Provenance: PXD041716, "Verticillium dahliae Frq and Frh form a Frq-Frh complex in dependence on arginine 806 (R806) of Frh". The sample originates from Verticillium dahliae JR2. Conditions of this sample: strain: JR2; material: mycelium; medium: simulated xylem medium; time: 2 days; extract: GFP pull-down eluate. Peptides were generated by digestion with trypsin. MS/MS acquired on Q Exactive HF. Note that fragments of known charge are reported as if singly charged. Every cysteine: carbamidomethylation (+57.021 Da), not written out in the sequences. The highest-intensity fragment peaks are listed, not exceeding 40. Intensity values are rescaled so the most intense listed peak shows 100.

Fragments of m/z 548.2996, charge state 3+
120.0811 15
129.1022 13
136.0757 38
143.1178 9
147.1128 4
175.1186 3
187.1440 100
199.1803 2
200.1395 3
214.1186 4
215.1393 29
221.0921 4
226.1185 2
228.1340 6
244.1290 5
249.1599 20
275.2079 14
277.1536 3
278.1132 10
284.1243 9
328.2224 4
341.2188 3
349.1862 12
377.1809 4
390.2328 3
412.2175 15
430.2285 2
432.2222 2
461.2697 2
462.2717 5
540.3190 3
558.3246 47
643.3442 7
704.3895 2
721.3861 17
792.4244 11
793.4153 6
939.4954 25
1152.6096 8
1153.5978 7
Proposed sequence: TLLYGGVFAYPADKK
Confidence: 0.99
Next best: none
Monoisotopic mass: 1641.8766 Da
Share of listed intensity explained: 86%
Bonds covered: 11 of 14
Organism: Verticillium dahliae
Observed mass: 1641.877 Da
Order taken from the database: T1-L2, G5-V7
Peak assignments:
* 120.08 = immonium F
* 129.10 = y1-H2O
* 136.08 = immonium Y
* 147.11 = y1
* 187.14 = a2
* 214.12 = int(GGV)
* 215.14 = b2
* 221.09 = int(YG)
* 244.13 = int(DK)
* 249.16 = int(LY-CO)
* 275.21 = y2
* 277.15 = int(LY)
* 278.11 = int(YGG)
* 284.12 = int(PAD)
* 328.22 = b3
* 377.18 = int(YGGV)
* 390.23 = y3
* 412.22 = int(PADK)
* 461.27 = y4
* 540.32 = y5-H2O
* 558.32 = y5
* 704.39 = b7
* 721.39 = y6
* 792.42 = y7
* 939.50 = y8
* 1152.61 = y11